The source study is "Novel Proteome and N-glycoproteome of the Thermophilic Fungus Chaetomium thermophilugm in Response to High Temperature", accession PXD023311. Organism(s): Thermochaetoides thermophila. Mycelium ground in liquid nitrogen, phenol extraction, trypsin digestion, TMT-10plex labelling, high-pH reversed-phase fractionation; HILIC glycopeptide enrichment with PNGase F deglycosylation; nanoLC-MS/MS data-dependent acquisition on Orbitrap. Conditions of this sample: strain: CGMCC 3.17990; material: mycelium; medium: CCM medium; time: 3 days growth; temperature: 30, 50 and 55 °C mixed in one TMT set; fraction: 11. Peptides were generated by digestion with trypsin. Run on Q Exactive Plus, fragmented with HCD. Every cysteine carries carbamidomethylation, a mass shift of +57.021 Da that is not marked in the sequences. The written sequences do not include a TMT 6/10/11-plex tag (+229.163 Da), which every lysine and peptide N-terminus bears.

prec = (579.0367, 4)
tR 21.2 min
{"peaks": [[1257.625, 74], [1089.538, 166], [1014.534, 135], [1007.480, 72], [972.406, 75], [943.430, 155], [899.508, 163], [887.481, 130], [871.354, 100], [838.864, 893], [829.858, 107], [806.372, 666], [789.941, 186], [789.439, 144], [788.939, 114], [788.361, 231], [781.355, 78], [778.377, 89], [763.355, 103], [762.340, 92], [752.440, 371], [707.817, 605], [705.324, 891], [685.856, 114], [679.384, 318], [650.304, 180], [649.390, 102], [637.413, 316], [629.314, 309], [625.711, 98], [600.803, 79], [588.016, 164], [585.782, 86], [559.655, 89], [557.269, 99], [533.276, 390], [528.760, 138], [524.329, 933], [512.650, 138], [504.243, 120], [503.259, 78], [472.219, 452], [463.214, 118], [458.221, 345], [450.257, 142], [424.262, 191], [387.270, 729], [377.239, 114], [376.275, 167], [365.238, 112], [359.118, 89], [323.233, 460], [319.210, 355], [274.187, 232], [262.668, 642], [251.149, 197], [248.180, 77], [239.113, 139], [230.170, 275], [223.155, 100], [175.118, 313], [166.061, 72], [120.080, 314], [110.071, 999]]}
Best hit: STN(deam)GDTHLGGEDFDIHLVR, 0.98
Modified residues: deamidation on N3
Chemical formula: C96[13C]4H154N27[15N]O35
Error: -2.5 ppm
Share of listed intensity explained: 77%
Bonds covered: 15 of 18
Precursor neutral mass: 2312.118 Da
Residues whose order the peaks leave open: S1-N3, G4-D5
Marked peaks: imm(H) (110.071); imm(F) (120.080); y1 (175.118); internal-HL-CO (223.155); cleaved tag (230.170); internal-TH (239.113); internal-HL (251.149); y4 2+ (262.668); y2 (274.187); y5 2+ (319.210); internal-GGED (359.118); y3 (387.270); y7 2+ (450.257); b7-H2O 2+ (463.214); b7 2+ (472.219); y13 3+ (503.259); y4 (524.329); b8 2+ (528.760); b3 (533.276); b9 2+ (557.269); b10 2+ (585.782); y10 2+ (600.803); y11 2+ (629.314); y5 (637.413); b11 2+ (650.304); y12 2+ (685.856); b5 (705.324); b12 2+ (707.817); y6 (752.440); a6 (778.377); b13 2+ (781.355); b6-H2O (788.361); b6 (806.372); b14-H2O 2+ (829.858); b14 2+ (838.864); y7 (899.508); b7 (943.430); y8 (1014.534); y11 (1257.625)